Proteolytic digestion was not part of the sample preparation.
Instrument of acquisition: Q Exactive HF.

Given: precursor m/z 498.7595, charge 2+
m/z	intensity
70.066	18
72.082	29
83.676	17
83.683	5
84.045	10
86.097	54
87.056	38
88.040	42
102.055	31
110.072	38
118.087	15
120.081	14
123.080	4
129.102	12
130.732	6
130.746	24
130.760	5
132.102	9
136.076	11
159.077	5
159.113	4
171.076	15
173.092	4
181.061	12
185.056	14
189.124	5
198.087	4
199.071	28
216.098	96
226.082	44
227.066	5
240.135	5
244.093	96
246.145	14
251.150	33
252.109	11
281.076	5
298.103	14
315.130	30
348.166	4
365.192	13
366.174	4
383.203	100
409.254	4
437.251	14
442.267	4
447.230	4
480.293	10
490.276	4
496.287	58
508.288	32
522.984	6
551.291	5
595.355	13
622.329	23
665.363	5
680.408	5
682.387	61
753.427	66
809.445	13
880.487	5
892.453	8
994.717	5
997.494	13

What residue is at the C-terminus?
That is leucine or isoleucine (L/I).

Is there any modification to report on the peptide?
No modification to report.

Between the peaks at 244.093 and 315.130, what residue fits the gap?
Observed 71.037, residue mass 71.037, matched to alanine (A).

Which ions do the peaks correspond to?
[(72.082, "Imm-V"), (84.045, "Imm-E-H2O"), (86.097, "Imm-L/I"), (87.056, "a1"), (102.055, "Imm-E"), (110.072, "Imm-H"), (132.102, "y1"), (159.077, "int AS"), (216.098, "a2"), (226.082, "b2-H2O"), (227.066, "b2-NH3"), (240.135, "y4-NH3++"), (244.093, "b2"), (246.145, "y2"), (251.150, "int LH"), (252.109, "int HN"), (298.103, "b3-NH3"), (315.130, "b3"), (365.192, "y3-H2O"), (366.174, "y3-NH3"), (383.203, "y3"), (437.251, "int SVLH"), (496.287, "y4"), (595.355, "y5"), (665.363, "y6-NH3"), (682.387, "y6"), (753.427, "y7")]

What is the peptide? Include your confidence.
* NEASVLHNL (confident, 99%)